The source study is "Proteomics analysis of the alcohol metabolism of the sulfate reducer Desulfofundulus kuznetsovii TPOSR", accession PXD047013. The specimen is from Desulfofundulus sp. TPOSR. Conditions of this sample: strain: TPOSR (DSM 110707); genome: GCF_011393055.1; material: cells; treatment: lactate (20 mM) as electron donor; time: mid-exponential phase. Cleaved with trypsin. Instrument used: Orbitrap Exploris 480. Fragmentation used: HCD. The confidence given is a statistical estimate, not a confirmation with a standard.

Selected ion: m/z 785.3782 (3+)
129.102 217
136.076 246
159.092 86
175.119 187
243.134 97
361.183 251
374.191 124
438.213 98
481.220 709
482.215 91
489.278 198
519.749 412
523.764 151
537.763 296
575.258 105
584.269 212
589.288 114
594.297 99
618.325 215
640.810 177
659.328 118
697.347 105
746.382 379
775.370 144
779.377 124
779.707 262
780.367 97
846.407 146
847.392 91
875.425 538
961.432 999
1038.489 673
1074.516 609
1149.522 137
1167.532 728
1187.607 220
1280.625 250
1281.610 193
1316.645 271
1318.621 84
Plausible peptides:
1. NGRNFWADLLEYEQEKGER: 0.99
Theoretical neutral mass: 2353.1087 Da
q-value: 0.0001
Protein: Galactose-1-phosphate uridylyltransferase (SAMN02745219_00899, A0A1M6DGM1)
Location: 200-218
Peak assignments: imm Y (136.08), imm W (159.09), y(1) (175.12), int(LE) (243.13), y(3) (361.18), y(7)^2 (438.21), b(8)^2 (481.22), y(4) (489.28), y(8)^2 (519.75), b(9)^2 (537.76), y(9)-H2O^2 (575.26), y(9)^2 (584.27), b(5) (589.29), b(10)^2 (594.30), y(5) (618.33), y(10)^2 (640.81), y(11)^2 (697.35), y(6) (746.38), b(6) (775.37), p-H2O^3 (779.38), p-NH3^3 (779.71), b(7) (846.41), y(7) (875.43), b(8) (961.43), y(8) (1038.49), b(9) (1074.52), y(9)-H2O (1149.52), y(9) (1167.53), b(10) (1187.61), y(10) (1280.63), b(11) (1316.65)